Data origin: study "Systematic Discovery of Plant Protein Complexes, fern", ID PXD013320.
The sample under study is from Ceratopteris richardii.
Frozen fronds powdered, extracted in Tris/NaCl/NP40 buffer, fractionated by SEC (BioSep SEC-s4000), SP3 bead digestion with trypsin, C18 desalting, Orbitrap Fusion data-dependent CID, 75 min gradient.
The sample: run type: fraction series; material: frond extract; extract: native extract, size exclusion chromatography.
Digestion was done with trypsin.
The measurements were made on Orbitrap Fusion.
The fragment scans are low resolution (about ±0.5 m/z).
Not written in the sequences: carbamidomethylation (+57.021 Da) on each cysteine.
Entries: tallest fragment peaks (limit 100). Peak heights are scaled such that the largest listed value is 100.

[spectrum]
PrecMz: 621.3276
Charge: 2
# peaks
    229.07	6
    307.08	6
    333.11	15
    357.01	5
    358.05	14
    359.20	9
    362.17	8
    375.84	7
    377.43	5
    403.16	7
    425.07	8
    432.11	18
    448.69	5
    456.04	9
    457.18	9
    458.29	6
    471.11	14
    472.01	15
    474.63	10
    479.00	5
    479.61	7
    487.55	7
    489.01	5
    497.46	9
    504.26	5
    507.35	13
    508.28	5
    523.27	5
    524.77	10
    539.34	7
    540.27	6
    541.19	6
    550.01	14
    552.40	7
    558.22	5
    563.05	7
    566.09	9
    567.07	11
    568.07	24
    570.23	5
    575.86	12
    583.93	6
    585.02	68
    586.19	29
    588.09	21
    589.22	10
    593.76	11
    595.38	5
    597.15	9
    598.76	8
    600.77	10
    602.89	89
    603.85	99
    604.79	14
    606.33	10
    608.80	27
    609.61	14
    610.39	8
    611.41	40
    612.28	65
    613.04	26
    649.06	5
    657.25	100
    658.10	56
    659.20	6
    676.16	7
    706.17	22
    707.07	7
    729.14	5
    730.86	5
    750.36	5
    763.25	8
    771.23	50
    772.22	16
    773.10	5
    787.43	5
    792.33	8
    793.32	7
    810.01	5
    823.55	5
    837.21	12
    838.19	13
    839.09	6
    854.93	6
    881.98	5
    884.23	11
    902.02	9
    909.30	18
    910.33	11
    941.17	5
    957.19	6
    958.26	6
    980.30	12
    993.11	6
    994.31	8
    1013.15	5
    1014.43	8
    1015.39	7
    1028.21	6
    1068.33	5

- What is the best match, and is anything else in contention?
  LDELNPQVASR (confident, 99%)

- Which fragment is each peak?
  229.07 -> b2; 333.11 -> y3; 358.05 -> b3; 432.11 -> y4; 471.11 -> b4; 507.35 -> y9++; 567.07 -> b5-H2O; 568.07 -> b5-NH3; 585.02 -> b5; 586.19 -> b5 13C; 612.28 -> prec-H2O++; 657.25 -> y6; 658.10 -> y6 13C; 771.23 -> y7; 772.22 -> y7 13C; 792.33 -> b7-H2O; 884.23 -> y8; 909.30 -> b8; 910.33 -> b8 13C; 980.30 -> b9

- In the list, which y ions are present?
  y3, y4, y6, y7, y8 and y9.